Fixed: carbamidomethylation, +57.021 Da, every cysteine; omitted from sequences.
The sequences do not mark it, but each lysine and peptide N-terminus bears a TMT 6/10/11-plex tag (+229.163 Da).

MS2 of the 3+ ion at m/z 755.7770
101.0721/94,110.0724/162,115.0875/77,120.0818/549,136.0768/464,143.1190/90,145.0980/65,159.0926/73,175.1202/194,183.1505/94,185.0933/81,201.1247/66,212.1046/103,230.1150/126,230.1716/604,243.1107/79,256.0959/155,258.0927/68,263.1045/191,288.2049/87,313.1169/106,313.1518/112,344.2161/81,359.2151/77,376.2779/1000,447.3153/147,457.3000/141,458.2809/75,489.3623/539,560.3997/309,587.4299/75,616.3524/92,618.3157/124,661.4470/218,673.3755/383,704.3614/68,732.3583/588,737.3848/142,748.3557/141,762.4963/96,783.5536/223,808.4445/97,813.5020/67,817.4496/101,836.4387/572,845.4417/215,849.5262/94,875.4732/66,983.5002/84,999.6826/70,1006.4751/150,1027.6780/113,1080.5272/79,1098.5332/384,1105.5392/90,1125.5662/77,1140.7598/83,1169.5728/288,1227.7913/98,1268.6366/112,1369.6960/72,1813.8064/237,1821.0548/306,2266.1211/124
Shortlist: {"KPVPFLSYTPNAFLGR": "90%"}
Modifications: only the fixed ones
Protein match: LysR family transcriptional regulator (H16_A0470, Q0KEF1)
Residues: 193-208
Species: Cupriavidus necator
Order not fixed by the main ion series: P2-V3, P4-F5, T9-G15
Assigned peaks: y1 = 175.12, y8 = 875.47, y10 = 1125.57, b1 = 587.43, b3 = 783.55, b5 = 1027.68, b6 = 1140.76, b7 = 1227.79, a5 = 999.68, immonium F = 120.08, immonium Y = 136.08, tag ion = 230.17

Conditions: The analysed material came from Cupriavidus necator H16. Proteolytic enzyme: trypsin. Instrument | Q Exactive. These are deconvoluted peaks, so an ion of higher charge, the precursor included, can appear at its 1+ m/z.